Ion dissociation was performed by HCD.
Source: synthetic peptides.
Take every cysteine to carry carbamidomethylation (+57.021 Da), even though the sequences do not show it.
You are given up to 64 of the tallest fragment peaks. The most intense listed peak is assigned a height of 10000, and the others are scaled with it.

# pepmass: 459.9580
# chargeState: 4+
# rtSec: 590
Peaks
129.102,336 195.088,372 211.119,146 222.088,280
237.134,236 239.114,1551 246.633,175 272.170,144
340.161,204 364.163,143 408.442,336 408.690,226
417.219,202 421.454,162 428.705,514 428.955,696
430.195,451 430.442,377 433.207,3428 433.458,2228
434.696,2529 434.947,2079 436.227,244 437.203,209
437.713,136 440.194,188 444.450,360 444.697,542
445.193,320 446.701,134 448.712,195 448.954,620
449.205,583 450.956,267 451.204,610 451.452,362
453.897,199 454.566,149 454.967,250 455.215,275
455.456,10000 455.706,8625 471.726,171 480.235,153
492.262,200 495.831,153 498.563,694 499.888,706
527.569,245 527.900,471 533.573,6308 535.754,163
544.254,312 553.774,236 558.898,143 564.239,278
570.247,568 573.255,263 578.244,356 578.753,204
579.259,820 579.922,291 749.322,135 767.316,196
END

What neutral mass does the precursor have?
Multiplying (m/z − 1.00728) by 4 gives a neutral mass of 1835.803 Da.

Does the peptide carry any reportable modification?
No, nothing to report.

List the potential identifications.
THTGERPYQCDKCGK
Match probability: 0.99

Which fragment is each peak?
364.163 y3, 492.262 y4, 246.633 y4^2+, 767.316 y6, 578.244 y9^2+, 499.888 y12^3+, 533.573 y13^3+, 579.259 y14^3+, 434.696 y14^4+, 239.114 b2, 340.161 b3, 471.726 b8^2+, 535.754 b9^2+, 564.239 b14^3+, 129.102 y1-18, 211.119 a2, 455.456 parent-18^4+, 434.947 y14^4+ isotope, 455.706 parent-18^4+ isotope